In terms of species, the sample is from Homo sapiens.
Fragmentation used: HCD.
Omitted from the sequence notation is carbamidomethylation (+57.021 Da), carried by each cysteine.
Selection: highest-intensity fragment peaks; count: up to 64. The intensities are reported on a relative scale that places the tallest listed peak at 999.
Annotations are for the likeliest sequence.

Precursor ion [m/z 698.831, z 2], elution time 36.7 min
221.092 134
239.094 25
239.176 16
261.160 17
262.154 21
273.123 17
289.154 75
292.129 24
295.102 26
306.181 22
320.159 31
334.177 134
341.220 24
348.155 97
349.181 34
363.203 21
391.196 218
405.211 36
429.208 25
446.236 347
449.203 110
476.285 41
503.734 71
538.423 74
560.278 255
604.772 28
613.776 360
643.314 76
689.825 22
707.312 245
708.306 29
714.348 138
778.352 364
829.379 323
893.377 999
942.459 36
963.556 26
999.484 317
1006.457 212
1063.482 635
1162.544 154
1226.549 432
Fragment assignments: y2 = 262.15, y3 = 349.18, y4 = 446.24, y5 = 560.28, y6 = 707.31, y7 = 778.35, y8 = 893.38, y9 = 1006.46, y9++ = 503.73, y10 = 1063.48, y11 = 1226.55, y11++ = 613.78, b3 = 334.18, b4 = 391.20, y4-NH3 = 429.21, y6-CH4SO = 643.31, y7-CH4SO = 714.35, y8-CH4SO = 829.38, y9-CH4SO = 942.46, y10-CH4SO = 999.48, y11-CH4SO = 1162.54, y11-H2O++ = 604.77, a3 = 306.18, a4 = 363.20, precursor-H2O++ = 689.83, int. YG = 221.09, int. VYG = 320.16, int. YGID = 449.20
Ranked matches:
1. AVYGIDAM(+15.99)NPSSR (confidence 0.99)
Intensity explained: 92%
Cleavages seen: 10 of 12
Protein match: Eukaryotic translation initiation factor 3 subunit J (EIF3J, O75822)
Location: 141-153
Organism: Homo sapiens
Order not fixed by the main ion series: A1-V2, S12-R13